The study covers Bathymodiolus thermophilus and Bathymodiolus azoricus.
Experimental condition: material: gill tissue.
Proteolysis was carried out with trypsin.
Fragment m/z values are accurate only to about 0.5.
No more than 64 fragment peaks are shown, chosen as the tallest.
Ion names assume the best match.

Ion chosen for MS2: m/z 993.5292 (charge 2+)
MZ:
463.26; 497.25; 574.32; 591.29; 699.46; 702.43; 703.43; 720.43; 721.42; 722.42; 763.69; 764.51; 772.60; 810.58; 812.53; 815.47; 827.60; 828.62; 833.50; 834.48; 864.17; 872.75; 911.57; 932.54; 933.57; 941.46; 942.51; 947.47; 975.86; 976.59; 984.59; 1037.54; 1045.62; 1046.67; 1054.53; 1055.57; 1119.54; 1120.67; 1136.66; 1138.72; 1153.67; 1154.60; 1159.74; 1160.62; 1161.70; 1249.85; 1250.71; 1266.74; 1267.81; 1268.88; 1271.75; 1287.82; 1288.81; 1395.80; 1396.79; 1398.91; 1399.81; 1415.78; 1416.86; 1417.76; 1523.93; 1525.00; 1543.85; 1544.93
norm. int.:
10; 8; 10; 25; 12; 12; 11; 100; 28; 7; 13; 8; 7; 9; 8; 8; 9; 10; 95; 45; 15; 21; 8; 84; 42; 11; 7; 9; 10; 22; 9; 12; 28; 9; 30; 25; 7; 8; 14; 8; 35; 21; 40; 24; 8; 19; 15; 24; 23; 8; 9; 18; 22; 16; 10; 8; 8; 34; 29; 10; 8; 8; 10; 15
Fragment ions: 463.26 is y4, 574.32 is y5-NH3, 591.29 is y5, 699.46 is b6, 702.43 is y6-H2O, 720.43 is y6, 721.42 is y6 isotope, 772.60 is y13++, 810.58 is b7-NH3, 815.47 is y7-H2O, 827.60 is b7, 833.50 is y7, 834.48 is y7 isotope, 872.75 is y15++, 932.54 is y8, 933.57 is y8 isotope, 941.46 is b8, 942.51 is b8 isotope, 984.59 is precursor-H2O++, 1037.54 is b9-NH3, 1045.62 is y9, 1046.67 is y9 isotope, 1054.53 is b9, 1055.57 is b9 isotope, 1136.66 is b10-NH3, 1153.67 is b10, 1154.60 is b10 isotope, 1159.74 is y10, 1160.62 is y10 isotope, 1266.74 is b11, 1267.81 is b11 isotope, 1287.82 is y11, 1395.80 is b12, 1396.79 is b12 isotope, 1415.78 is y12, 1416.86 is y12 isotope, 1523.93 is b13, 1525.00 is b13 isotope, 1543.85 is y13
Proposed peptide: LESLQQQNIVIEQTQSK
How sure: 99%
Modifications: none; Mass error: +0.5 ppm; Cleavages seen: 11 of 16; Observed mass: 1985.044 Da